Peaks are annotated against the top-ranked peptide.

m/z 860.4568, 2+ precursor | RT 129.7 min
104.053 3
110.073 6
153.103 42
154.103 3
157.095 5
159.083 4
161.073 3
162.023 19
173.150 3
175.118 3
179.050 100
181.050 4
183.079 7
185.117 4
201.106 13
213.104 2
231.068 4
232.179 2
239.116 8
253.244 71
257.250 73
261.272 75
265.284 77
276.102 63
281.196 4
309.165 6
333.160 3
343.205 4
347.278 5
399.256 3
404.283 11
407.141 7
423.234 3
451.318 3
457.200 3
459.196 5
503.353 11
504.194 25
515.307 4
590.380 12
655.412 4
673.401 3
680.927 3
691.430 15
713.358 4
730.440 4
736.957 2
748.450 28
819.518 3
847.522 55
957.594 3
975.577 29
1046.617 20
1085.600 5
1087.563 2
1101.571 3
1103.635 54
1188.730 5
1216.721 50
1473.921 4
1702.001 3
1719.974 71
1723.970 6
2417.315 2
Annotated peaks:
m/z 179.05: y1 +C[Carbamidomethyl]
m/z 276.10: y2 +P
m/z 407.14: y3 +M
m/z 504.19: y4 +P
m/z 404.28: b1 +[TMTpro]-V
m/z 503.35: b2 +V
m/z 590.38: b3 +S
m/z 691.43: b4 +T
m/z 748.45: b5 +G
m/z 847.52: b6 +V
m/z 975.58: b7 +Q
m/z 1046.62: b8 +A
m/z 1103.64: b9 +G
m/z 1216.72: b10 +I
m/z 730.44: b5-H2O
m/z 1188.73: a10
m/z 104.05: imm M
Possible peptides:
1) [TMTpro]-VVSTGVQAGIPMPC[Carbamidomethyl] 99%
Formula: C68[13C]7H127N17[15N]2O22S2; Cleavages seen: 13 of 13; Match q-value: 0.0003; Observed mass: 1718.899 Da; Specificity: one end was not made by the enzyme; Order not fixed by the main ion series: none

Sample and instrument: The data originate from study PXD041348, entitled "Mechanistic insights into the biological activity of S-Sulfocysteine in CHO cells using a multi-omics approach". The analysed material came from Cricetulus griseus. The sample: run type: fraction series; strain: CHO-K1 GS; material: cells; extract: tryptic peptides, high pH reversed-phase fraction; fraction: fraction 3. Digested with trypsin. Measurements were performed with timsTOF Pro as the instrument.